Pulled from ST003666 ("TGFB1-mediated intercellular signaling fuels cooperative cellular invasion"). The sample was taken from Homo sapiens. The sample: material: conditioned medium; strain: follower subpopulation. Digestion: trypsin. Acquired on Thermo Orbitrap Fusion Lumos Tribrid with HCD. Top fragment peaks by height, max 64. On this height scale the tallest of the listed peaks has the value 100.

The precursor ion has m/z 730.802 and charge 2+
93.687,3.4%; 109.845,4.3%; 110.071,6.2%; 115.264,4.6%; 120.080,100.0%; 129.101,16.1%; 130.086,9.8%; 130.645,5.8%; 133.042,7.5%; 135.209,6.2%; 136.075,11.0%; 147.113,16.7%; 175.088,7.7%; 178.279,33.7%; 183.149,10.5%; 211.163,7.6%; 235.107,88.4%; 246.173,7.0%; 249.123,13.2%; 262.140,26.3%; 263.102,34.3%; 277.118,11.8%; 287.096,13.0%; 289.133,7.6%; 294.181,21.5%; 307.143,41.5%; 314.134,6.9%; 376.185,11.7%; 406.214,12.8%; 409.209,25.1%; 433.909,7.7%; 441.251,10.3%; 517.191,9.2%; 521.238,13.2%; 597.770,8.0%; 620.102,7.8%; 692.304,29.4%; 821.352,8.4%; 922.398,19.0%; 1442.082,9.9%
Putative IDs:
#1 DFFETEGNDVC[Carbamidomethyl]K 99%
Modified residues: carbamidomethylation on C11 | Monoisotopic mass: 1459.5926 Da | Explained intensity: 64% | Bond coverage: 8 of 11 | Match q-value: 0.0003 | Precursor neutral mass: 1459.589 Da | Termini: one end was not made by the enzyme | Order not fixed by the main ion series: D1-F2, F3-E4, G7-N8
Fragment assignments: 120.080 imm F, 129.101 y1-H2O, 130.086 y1-NH3, 133.042 imm C(cam), 147.113 y1, 235.107 a2, 249.123 int(FE-CO), 263.102 b2, 277.118 int(FE), 287.096 int(GND), 289.133 y2-H2O, 307.143 y2, 406.214 y3, 521.238 y4, 692.304 y6, 821.352 y7, 922.398 y8